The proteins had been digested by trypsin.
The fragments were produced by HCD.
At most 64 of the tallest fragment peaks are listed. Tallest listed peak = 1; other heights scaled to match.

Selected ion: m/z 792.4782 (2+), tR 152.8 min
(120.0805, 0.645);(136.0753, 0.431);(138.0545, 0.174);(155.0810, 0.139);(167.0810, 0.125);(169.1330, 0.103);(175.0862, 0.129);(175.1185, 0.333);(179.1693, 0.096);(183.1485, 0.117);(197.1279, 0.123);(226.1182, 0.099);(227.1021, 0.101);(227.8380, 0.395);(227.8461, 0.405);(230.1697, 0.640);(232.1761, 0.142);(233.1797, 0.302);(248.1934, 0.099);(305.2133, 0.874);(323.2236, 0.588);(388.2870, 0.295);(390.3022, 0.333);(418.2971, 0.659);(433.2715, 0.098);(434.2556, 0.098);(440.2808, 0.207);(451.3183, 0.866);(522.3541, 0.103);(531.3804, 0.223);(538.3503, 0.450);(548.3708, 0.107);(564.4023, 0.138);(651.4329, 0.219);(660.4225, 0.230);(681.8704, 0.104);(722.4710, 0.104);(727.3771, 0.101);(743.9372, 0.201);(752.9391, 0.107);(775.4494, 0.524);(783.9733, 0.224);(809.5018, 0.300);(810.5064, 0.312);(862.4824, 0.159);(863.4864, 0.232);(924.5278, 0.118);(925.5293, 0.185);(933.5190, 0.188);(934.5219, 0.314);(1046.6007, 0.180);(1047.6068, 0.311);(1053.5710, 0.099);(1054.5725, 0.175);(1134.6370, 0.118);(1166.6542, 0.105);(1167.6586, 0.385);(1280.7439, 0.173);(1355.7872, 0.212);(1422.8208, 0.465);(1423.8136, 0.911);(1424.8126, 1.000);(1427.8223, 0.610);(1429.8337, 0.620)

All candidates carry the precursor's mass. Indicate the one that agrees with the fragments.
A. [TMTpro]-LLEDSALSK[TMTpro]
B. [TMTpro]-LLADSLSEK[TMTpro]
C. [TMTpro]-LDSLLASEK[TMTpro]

Answer: A, [TMTpro]-LLEDSALSK[TMTpro]. Tally of matched b and y ions: 15 for A, 6 for B and 3 for C.

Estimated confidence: firm
Annotation:
tag ion 305.2133
a1 390.3022
b1 418.2971
y1 451.3183
b2 531.3804
y2 538.3503
y3 651.4329
b3 660.4225
y4 722.4710
b4 775.4494
y5 809.5018
y5 isotope 810.5064
b5 862.4824
y6 924.5278
b6 933.5190
b7 1046.6007
y7 1053.5710
y8 1166.6542